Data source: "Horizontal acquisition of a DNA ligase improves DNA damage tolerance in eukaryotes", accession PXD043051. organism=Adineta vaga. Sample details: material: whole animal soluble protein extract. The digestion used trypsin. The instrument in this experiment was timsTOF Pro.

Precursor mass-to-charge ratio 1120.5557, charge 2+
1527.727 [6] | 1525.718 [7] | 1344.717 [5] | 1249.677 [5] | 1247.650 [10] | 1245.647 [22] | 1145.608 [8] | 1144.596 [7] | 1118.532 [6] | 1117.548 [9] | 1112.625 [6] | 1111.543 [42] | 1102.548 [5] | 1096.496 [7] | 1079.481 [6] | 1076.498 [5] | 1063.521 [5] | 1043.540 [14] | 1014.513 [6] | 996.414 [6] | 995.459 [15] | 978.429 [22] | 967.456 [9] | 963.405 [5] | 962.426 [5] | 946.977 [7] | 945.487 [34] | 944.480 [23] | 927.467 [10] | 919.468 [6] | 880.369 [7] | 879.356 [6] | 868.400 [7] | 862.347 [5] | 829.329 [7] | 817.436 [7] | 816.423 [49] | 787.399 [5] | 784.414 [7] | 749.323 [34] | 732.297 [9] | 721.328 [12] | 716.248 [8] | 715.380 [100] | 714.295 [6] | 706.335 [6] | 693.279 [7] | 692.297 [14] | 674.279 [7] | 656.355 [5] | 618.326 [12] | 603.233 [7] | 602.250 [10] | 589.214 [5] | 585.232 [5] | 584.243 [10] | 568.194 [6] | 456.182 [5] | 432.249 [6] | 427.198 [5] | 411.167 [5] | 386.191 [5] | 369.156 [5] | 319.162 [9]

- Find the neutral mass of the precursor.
  Subtract 1.00728 from the m/z and multiply the result by 2: 2239.097 Da.

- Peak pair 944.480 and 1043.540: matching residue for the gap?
  The observed gap, 99.060, agrees with the residue mass of valine (V), 99.068.

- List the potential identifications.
  * NTNGSQFFVTTVQTPWLDGK [0.99]

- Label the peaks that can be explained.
  319.162 (y3), 432.249 (y4), 618.326 (y5), 715.380 (y6), 816.423 (y7), 944.480 (y8), 1043.540 (y9), 1144.596 (y10), 1245.647 (y11), 1344.717 (y12), 927.467 (y16^2), 1063.521 (y19^2), 602.250 (b6), 749.323 (b7), 995.459 (b9), 1096.496 (b10), 1525.718 (b14), 946.977 (y17-18^2), 369.156 (b4-18), 456.182 (b5-18), 584.243 (b6-18), 585.232 (b6-17), 732.297 (b7-17), 879.356 (b8-17), 978.429 (b9-17), 1079.481 (b10-17), 721.328 (a7), 967.456 (a9), 1111.543 (precursor-18^2), 1145.608 (y10 iso1)

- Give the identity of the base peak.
  You are looking at y6 at m/z 715.380, which corresponds to the last 6 residues (PWLDGK), charge 1+.

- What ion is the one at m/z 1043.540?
  That's y9 at m/z 1043.540, in other words the last 9 residues (VQTPWLDGK), charge 1+.

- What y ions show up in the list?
  y3, y4, y5, y6, y7, y8, y9, y10, y11, y12, y16 and y19.

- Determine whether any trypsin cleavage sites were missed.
  There are none.